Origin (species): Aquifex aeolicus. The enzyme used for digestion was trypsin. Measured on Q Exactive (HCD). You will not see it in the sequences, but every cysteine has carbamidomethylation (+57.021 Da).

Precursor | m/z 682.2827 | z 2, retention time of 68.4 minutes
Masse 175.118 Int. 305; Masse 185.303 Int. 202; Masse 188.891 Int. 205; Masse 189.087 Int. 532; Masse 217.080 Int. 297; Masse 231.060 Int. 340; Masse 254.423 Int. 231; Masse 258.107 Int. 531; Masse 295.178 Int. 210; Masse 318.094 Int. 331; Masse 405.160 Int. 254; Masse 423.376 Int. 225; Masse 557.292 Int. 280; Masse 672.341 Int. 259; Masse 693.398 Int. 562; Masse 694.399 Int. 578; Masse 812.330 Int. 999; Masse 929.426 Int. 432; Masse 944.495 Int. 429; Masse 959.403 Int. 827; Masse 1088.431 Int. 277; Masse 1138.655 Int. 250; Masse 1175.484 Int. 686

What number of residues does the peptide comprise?
11 amino acid residues.

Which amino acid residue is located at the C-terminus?
The residue is arginine (R).

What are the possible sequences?
STSEFSENFCR (confidence 99%)

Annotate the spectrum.
175.12 → y1+
812.33 → y6+
959.40 → y7+
1088.43 → y8+
1175.48 → y9+
189.09 → b2+
405.16 → b4+
258.11 → b3-H2O+
217.08 → int. SE

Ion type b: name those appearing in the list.
b2 and b4.

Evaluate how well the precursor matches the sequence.
Theory gives m/z 682.2828; the error is then -0.1 ppm.

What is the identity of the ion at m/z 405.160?
At m/z 405.160 the ion is b4+, which denotes the first 4 residues (STSE), charge 1+.